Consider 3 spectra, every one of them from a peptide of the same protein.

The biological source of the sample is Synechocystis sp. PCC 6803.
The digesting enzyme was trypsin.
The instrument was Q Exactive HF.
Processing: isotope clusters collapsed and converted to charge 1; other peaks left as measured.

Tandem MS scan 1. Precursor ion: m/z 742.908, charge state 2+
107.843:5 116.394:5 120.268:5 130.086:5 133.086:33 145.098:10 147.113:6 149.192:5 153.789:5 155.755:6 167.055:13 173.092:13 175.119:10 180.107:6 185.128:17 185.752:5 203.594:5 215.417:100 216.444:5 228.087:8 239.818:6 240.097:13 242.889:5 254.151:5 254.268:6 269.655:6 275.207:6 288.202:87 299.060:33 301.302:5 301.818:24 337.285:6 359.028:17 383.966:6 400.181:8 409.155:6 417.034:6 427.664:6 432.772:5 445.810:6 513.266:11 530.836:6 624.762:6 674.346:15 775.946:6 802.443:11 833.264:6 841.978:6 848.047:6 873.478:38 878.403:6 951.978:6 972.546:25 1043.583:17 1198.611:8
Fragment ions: 175.119 y1, 288.202 y2, 674.346 y6, 802.443 y7, 873.478 y8, 972.546 y9, 1043.583 y10, 185.128 b2, 513.266 b5, 400.181 int(AEQA)
Assignment: IAEQAVAKAEADLR
Confidence: near certain, 99%

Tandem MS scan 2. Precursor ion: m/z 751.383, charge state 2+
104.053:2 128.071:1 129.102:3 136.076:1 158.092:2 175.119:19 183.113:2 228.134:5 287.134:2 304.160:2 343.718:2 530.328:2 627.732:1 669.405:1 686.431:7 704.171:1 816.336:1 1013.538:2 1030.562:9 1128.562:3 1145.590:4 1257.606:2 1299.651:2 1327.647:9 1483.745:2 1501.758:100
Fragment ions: 175.119 y1, 304.160 y2, 530.328 y4, 686.431 y5, 1030.562 y8, 1145.590 y9, 228.134 b2, 816.336 b7, 1327.647 b11, 158.092 y1-NH3, 287.134 y2-NH3, 669.405 y5-NH3, 1013.538 y8-NH3, 1128.562 y9-NH3, 1257.606 y10-NH3, 1299.651 a11, 1501.758 precursor
Assignment: LNEDTQDRLIER
Confidence: near certain, 99%

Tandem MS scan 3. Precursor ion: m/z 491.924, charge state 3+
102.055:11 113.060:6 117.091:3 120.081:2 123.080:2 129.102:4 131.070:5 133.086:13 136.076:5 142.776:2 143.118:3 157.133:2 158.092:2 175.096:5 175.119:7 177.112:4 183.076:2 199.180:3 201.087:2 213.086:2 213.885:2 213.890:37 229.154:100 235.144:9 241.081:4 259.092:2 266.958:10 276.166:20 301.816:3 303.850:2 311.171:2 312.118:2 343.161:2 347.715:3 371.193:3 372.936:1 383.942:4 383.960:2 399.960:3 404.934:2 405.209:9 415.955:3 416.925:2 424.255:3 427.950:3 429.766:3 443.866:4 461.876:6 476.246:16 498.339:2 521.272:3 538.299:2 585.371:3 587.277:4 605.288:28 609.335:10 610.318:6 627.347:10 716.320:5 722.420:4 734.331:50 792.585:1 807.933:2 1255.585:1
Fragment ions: 175.119 y1, 276.166 y2, 405.209 y3, 476.246 y4, 605.288 y5, 734.331 y6, 627.347 b6, 158.092 y1-NH3, 587.277 y5-H2O, 716.320 y6-H2O, 120.081 b2-H2O^2+, 177.112 b3-NH3^2+, 424.255 b4-NH3, 538.299 b5-H2O, 609.335 b6-H2O, 610.318 b6-NH3, 722.420 b7-H2O, 371.193 int(IADA), 102.055 immonium E
Assignment: QKIADAIEEAETR
Confidence: near certain, 99%

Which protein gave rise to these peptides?
ATP synthase subunit b (atpF, P27181).

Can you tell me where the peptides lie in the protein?
QKIADAIEEAETR (58-70), IAEQAVAKAEADLR (144-157), LNEDTQDRLIER (160-171).

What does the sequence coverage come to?
Of 179 residues, they cover 39 (22%).